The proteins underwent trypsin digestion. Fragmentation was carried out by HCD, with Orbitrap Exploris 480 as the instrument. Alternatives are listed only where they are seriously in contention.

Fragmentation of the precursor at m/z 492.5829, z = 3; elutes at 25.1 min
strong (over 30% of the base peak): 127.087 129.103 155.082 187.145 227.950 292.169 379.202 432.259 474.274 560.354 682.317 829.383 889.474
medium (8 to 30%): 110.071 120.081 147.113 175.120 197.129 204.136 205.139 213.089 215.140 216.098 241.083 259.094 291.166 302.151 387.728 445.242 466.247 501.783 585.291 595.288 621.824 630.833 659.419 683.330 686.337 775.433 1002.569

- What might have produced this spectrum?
  SQEEIDDVKASVR (prob. 0.99)

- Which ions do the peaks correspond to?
  889.474 (y8) | 560.354 (y5) | 432.259 (y4) | 501.783 (y9²⁺) | 621.824 (y11-H2O²⁺) | 175.120 (y1) | 630.833 (y11²⁺) | 659.419 (y6) | 445.242 (y8²⁺) | 686.337 (y12-NH3²⁺) | 387.728 (y7²⁺) | 216.098 (b2) | 1002.569 (y9)
Probably mixed in: GPFSEQYR (2+, m/z 492.23): 155.082 (b2) | 302.151 (b3) | 595.288 (y4) | 682.317 (y5) | 829.383 (y6)